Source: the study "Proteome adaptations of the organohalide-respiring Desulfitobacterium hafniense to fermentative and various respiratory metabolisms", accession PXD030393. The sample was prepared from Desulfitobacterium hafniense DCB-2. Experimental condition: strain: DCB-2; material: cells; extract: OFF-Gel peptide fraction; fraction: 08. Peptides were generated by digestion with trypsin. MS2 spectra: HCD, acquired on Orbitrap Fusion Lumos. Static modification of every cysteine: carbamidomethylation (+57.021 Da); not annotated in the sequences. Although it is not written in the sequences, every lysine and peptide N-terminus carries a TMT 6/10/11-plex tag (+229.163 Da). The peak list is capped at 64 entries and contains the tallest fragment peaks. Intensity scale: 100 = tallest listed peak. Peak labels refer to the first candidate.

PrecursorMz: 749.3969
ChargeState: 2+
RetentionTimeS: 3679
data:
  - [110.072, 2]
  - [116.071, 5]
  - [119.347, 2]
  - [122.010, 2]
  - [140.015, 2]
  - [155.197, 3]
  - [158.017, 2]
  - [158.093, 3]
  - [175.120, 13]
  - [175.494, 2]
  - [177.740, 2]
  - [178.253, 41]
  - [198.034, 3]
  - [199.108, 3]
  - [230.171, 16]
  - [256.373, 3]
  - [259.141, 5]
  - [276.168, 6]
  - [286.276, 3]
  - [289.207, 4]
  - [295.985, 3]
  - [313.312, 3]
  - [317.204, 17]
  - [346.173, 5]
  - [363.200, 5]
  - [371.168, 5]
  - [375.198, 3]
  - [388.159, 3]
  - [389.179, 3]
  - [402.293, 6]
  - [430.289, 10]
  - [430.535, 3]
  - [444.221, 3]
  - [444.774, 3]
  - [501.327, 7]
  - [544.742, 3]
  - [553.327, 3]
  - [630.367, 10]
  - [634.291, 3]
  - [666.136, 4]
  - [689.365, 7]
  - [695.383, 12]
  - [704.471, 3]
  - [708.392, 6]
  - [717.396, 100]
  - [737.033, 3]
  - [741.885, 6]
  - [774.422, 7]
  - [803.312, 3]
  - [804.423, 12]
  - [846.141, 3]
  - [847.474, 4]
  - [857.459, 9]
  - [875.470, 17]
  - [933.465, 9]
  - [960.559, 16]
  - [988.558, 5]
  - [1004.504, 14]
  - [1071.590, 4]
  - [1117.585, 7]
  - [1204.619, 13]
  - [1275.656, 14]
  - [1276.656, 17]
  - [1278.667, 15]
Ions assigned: 175.120 y1 +R, 276.168 y2 +T, 363.200 y3 +S, 317.204 b1 +S, 430.289 b2 +I, 501.327 b3 +A, 630.367 b4 +E, 717.396 b5 +S, 774.422 b6 +G, 875.470 b7 +T, 988.558 b8 +I, 158.093 y1-17, 259.141 y2-17, 346.173 y3-17, 804.423 y8-64, 933.465 y9-64, 1004.504 y10-64, 857.459 b7-18, 1071.590 b9-64, 1117.585 b9-18, 1204.619 b10-18, 289.207 a1, 402.293 a2, 847.474 a7, 960.559 a8, 230.171 tag ion
Candidate: SIAESGTIM[Oxidation]STR, probability 0.99
Theoretical neutral mass: 1496.7707 Da
Mass error: +5.7 ppm
Bonds covered: 11 of 11
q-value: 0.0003
Measured neutral mass: 1496.779 Da
Residues the ladder does not order: none